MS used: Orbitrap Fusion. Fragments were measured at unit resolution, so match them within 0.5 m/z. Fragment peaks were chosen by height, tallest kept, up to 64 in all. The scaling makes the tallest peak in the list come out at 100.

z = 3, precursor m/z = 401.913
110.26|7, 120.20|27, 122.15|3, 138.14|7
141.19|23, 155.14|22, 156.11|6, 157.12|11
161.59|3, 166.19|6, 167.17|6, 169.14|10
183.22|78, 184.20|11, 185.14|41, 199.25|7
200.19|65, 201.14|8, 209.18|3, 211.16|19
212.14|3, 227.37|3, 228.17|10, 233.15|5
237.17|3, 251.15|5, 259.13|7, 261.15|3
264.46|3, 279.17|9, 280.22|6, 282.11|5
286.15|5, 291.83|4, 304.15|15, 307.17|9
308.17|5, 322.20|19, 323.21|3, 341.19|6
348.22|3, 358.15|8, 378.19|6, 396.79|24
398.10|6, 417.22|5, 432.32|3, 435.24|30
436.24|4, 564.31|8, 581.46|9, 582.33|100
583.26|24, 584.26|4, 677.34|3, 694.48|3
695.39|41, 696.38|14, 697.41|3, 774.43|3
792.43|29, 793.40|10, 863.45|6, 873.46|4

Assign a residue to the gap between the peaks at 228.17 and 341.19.
Observed 113.02, residue mass 113.08, matched to leucine or isoleucine (L/I).

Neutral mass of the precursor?
1202.717 Da, the result of (m/z minus 1.00728) times 3.

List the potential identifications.
NLIAPIFLHR(+10)
Match probability: 0.99

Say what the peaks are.
y1 = 185.14, y2 = 322.20, y2++ = 161.59, y3 = 435.24, y4 = 582.33, y5 = 695.39, y5++ = 348.22, y6 = 792.43, y6++ = 396.79, y7 = 863.45, y7++ = 432.32, b2 = 228.17, b3 = 341.19, y2-H2O = 304.15, y3-H2O = 417.22, y4-H2O = 564.31, b2-NH3 = 211.16, a2 = 200.19, immonium F = 120.20, y3 M+1 = 436.24, y4 M+1 = 583.26, y5 M+1 = 696.38, y6 M+1 = 793.40

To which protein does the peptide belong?
Polycomb protein SUZ12 (SUZ12, Q15022), residues 104 to 113.

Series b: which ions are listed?
b2 and b3.